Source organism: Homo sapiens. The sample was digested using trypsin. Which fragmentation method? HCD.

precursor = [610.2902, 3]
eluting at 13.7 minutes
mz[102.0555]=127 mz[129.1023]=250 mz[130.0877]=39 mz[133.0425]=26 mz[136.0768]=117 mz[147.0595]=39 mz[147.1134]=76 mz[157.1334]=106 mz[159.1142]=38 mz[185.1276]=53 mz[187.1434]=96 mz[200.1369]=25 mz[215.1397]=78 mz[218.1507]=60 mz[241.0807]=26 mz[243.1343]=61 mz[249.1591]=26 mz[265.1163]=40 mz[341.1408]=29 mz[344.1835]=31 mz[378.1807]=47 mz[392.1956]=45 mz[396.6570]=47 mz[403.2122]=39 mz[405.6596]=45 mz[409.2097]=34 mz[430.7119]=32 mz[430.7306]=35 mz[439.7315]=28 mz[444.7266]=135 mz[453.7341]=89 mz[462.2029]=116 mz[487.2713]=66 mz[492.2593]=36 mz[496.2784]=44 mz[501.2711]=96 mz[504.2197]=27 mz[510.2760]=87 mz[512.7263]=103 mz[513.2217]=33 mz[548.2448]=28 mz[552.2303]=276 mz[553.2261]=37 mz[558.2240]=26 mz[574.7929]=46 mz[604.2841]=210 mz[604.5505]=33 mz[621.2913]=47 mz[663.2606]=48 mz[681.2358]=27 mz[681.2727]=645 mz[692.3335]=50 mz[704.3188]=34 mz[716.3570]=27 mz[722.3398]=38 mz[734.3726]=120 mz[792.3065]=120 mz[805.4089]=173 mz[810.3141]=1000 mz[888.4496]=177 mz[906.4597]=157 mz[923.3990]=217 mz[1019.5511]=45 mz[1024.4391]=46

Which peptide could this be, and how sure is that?
- LAKEYEATLEEC(+57.02)C(+71.04)AK [90%]

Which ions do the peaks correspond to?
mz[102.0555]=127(imm(E)) mz[129.1023]=250(y1-H2O) mz[130.0877]=39(y1-NH3) mz[133.0425]=26(imm(C(cam))) mz[136.0768]=117(imm(Y)) mz[147.0595]=39(?) mz[147.1134]=76(y1) mz[157.1334]=106(a2) mz[159.1142]=38(?) mz[185.1276]=53(b2) mz[187.1434]=96(TL-CO internal) mz[200.1369]=25(?) mz[215.1397]=78(TL internal) mz[218.1507]=60(y2) mz[241.0807]=26(?) mz[243.1343]=61(LE internal) mz[249.1591]=26(?) mz[265.1163]=40(?) mz[341.1408]=29(y5²⁺) mz[344.1835]=31(TLE internal) mz[378.1807]=47(?) mz[392.1956]=45(y3) mz[396.6570]=47(y6-H2O²⁺) mz[403.2122]=39(b7²⁺) mz[405.6596]=45(y6²⁺) mz[409.2097]=34(?) mz[430.7119]=32(?) mz[430.7306]=35(?) mz[439.7315]=28(?) mz[444.7266]=135(b8-H2O²⁺) mz[453.7341]=89(b8²⁺) mz[462.2029]=116(y7²⁺) mz[487.2713]=66(?) mz[492.2593]=36(?) mz[496.2784]=44(?) mz[501.2711]=96(b9-H2O²⁺) mz[504.2197]=27(y8-NH3²⁺) mz[510.2760]=87(b9²⁺) mz[512.7263]=103(y8²⁺) mz[513.2217]=33(?) mz[548.2448]=28(y9²⁺) mz[552.2303]=276(y4) mz[553.2261]=37(?) mz[558.2240]=26(?) mz[574.7929]=46(b10²⁺) mz[604.2841]=210(precursor-H2O³⁺) mz[604.5505]=33(?) mz[621.2913]=47(?) mz[663.2606]=48(y5-H2O) mz[681.2358]=27(?) mz[681.2727]=645(y5) mz[692.3335]=50(?) mz[704.3188]=34(?) mz[716.3570]=27(b6-H2O) mz[722.3398]=38(?) mz[734.3726]=120(b6) mz[792.3065]=120(y6-H2O) mz[805.4089]=173(b7) mz[810.3141]=1000(y6) mz[888.4496]=177(b8-H2O) mz[906.4597]=157(b8) mz[923.3990]=217(y7) mz[1019.5511]=45(b9) mz[1024.4391]=46(y8)

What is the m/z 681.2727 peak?
m/z 681.2727 is labelled y5, which refers to the last 5 residues (ECCAK), charge 1+.

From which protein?
Albumin (ALB, P02769, Bos taurus), residues 372 to 386.

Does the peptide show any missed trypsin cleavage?
1 missed: after K3.